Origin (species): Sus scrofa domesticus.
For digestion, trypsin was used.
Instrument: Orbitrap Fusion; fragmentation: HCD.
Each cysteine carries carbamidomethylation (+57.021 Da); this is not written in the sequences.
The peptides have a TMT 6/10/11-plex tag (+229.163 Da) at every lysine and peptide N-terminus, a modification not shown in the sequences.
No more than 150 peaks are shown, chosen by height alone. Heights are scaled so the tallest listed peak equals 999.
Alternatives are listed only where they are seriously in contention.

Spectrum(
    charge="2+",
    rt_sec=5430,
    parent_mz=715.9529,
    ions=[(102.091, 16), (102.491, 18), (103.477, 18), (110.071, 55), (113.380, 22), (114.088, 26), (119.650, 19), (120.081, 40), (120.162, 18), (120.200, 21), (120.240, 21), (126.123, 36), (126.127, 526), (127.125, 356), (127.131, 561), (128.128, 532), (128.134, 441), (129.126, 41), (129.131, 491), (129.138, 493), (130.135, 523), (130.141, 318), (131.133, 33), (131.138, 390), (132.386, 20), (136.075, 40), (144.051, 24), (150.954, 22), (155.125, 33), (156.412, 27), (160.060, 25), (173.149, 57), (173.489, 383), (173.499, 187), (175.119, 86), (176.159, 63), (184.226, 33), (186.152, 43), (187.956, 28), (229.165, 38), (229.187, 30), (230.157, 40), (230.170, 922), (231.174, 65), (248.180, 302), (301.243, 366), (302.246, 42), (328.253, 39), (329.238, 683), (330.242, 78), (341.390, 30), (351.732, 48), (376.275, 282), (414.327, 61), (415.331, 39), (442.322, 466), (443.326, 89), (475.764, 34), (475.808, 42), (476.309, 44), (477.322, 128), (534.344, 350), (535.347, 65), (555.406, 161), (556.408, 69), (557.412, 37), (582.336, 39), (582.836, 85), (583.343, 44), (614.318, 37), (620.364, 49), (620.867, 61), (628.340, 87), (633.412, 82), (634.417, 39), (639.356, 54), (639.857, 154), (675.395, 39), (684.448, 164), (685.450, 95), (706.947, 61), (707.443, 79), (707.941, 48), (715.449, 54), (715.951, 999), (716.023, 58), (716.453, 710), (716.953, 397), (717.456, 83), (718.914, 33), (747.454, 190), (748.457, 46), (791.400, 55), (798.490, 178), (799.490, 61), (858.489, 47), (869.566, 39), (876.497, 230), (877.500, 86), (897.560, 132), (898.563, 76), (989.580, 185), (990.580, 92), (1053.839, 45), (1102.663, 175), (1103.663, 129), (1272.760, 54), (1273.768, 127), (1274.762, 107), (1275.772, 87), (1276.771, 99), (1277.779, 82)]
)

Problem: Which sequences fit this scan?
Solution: VIIENVGTK (0.99)

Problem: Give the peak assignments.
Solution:
126.123	reporter
126.127	reporter
127.125	reporter
127.131	reporter
128.128	reporter
128.134	reporter
129.126	reporter
129.131	reporter
129.138	reporter
130.135	reporter
130.141	reporter
131.133	reporter
131.138	reporter
230.170	cleaved tag
231.174	cleaved tag M+1
301.243	a1
302.246	a1 M+1
329.238	b1
330.242	b1 M+1
376.275	y1
414.327	a2
442.322	b2
443.326	b2 M+1
477.322	y2
534.344	y3
535.347	y3 M+1
555.406	b3
556.408	b3 M+1
557.412	b3 M+2
633.412	y4
634.417	y4 M+1
684.448	b4
685.450	b4 M+1
706.947	precursor-H2O^2
707.443	precursor-NH3^2
707.941	precursor-NH3^2 M+1
715.951	precursor^2
716.453	precursor^2 M+1
716.953	precursor^2 M+2
717.456	precursor^2 M+3
747.454	y5
748.457	y5 M+1
798.490	b5
799.490	b5 M+1
858.489	y6-H2O
869.566	a6
876.497	y6
877.500	y6 M+1
897.560	b6
898.563	b6 M+1
989.580	y7
990.580	y7 M+1
1102.663	y8
1103.663	y8 M+1

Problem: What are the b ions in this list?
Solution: b1, b2, b3, b4, b5 and b6.

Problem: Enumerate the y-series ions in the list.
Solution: y1, y2, y3, y4, y5, y6, y7 and y8.